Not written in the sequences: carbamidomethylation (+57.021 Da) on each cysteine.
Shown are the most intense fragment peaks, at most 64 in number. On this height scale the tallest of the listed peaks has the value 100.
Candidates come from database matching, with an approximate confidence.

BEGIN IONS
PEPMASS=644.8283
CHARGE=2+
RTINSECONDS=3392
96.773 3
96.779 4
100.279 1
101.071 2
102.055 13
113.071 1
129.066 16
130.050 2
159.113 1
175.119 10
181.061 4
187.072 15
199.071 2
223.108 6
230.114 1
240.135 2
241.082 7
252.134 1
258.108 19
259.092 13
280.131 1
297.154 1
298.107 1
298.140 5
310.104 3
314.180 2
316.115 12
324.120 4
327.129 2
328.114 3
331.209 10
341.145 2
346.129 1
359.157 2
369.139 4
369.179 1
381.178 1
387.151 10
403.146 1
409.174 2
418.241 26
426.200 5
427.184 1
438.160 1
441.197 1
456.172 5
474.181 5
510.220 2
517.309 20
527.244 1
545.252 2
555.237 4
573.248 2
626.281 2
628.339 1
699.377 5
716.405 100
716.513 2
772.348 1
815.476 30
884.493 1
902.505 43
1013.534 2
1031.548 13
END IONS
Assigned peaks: 101.07 = a2; 102.06 = E immonium; 129.07 = b2; 175.12 = y1; 187.07 = internal GE; 230.11 = a3; 241.08 = internal EE-H2O; 258.11 = b3; 259.09 = internal EE; 314.18 = y3-NH3; 316.12 = internal GEE; 331.21 = y3; 359.16 = a4; 369.14 = b4-H2O; 387.15 = b4; 403.15 = internal GEES; 418.24 = y4; 456.17 = b5-H2O; 474.18 = b5; 517.31 = y5; 555.24 = b6-H2O; 573.25 = b6; 626.28 = b7-H2O; 628.34 = y6-NH3; 699.38 = y7-NH3; 716.41 = y7; 772.35 = b8; 815.48 = y8; 884.49 = y9-H2O; 902.51 = y9; 1013.53 = y10-H2O; 1031.55 = y10
Top candidate: AGEESVAQVSGVR (99%)
Molecular formula: C52H89N17O21
Error: +0.1 ppm
Share of listed intensity explained: 85%
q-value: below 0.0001
Taxon: Escherichia coli
Observed mass: 1287.642 Da
Residues the ladder does not order: A1-G2, A7-Q8, G11-V12

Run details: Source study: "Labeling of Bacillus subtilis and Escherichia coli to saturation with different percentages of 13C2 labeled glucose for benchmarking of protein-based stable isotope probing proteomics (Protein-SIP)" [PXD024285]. Species in the dataset: Escherichia coli and Bacillus subtilis subsp. subtilis 6051-HGW. Benchmark for protein-based stable isotope probing: Escherichia coli and Bacillus subtilis pure cultures were grown to saturation labeling with glucose in which 0 to 10% was replaced by single-carbon labeled 13C2 glucose (eight levels, triplicate cultures). Proteomes were measured to test algorithms estimating 13C content of peptides. The sample: strain: K12; material: cells; medium: M9 minimal medium with glucose; treatment: glucose-2-13C labeling; dose: 0% 13C2 glucose (natural abundance). The protease here was trypsin. Recorded with HCD fragmentation (instrument: Q Exactive Plus).